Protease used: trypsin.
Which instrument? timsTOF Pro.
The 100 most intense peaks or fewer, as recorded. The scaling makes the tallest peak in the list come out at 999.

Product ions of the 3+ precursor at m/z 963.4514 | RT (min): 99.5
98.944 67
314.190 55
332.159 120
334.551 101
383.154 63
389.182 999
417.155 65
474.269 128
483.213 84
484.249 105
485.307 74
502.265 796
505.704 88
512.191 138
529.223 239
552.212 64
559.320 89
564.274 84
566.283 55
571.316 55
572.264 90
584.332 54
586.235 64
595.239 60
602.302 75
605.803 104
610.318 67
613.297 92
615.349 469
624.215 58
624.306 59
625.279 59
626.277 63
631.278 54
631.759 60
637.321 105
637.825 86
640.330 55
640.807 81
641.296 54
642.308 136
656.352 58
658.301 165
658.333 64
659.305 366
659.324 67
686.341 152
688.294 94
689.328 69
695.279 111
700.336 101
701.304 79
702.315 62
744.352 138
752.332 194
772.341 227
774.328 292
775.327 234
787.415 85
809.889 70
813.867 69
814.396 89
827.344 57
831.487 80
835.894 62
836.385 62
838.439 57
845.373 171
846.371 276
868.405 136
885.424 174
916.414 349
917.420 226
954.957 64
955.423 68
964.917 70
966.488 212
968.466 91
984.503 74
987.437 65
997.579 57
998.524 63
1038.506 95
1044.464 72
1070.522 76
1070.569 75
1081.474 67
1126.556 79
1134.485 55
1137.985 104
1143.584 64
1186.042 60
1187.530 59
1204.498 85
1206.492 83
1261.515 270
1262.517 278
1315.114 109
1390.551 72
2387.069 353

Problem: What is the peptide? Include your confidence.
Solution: (ac)-AFAGILNDADITAALQGC(cam)QAADSFDYK
Confidence: confident, 99%
Lower-ranked matches: nothing close

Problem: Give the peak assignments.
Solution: 332.159 is b3; 389.182 is b4; 417.155 is internal-GC(cam)QA; 474.269 is a5; 484.249 is b5-H2O; 502.265 is b5; 572.264 is y4; 615.349 is b6; 641.296 is y5-H2O; 659.305 is y5; 695.279 is y12^2; 774.328 is y6; 775.327 is y6 13C; 813.867 is y15-H2O^2; 827.344 is y7-H2O; 845.373 is y7; 916.414 is y8; 917.420 is y8 13C; 987.437 is y18^2; 1044.464 is y9; 1126.556 is b11-NH3; 1143.584 is b11; 1204.498 is y10; 1261.515 is y11; 1262.517 is y11 13C; 2387.069 is y22